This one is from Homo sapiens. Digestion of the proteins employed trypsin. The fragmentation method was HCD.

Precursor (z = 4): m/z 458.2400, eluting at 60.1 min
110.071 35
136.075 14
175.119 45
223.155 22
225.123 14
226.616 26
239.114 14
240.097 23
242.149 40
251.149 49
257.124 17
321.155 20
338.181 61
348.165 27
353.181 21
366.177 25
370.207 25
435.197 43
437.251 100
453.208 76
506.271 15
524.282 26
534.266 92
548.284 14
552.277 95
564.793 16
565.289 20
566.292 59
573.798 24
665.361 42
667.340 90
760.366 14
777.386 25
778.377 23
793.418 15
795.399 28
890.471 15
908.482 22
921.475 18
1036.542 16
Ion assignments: y1 (175.119); y2 (338.181); y3 (437.251); y4 (566.292); y5 (667.340); y6 (795.399); y7 (908.482); y8 (1036.542); b2 (251.149); b3 (366.177); b4 (453.208); b5 (552.277); b6 (665.361); b7 (793.418); b8 (921.475); y2-NH3 (321.155); y4-H2O (548.284); y6-H2O (777.386); y6-NH3 (778.377); y7-H2O (890.471); y9-H2O++ (573.798); b3-H2O (348.165); b4-H2O (435.197); b5-H2O (534.266); a2 (223.155); a5 (524.282); internal LQ (242.149); internal QQ (257.124); internal LQQ (370.207); H immonium (110.071); Y immonium (136.075)
Ranked matches:
  HLDSVLQQLQTEVYR as its M+1 isotope (tentative)
  HLDSVLQQ[+0.9840]LQTEVYR (doubtful)
  HLDSVLQ[+0.9840]QLQTEVYR (doubtful)
Protein match: Insulin-like growth factor-binding protein 6 (IGFBP6, P24592)
Location: 166-180
Protein's organism: Homo sapiens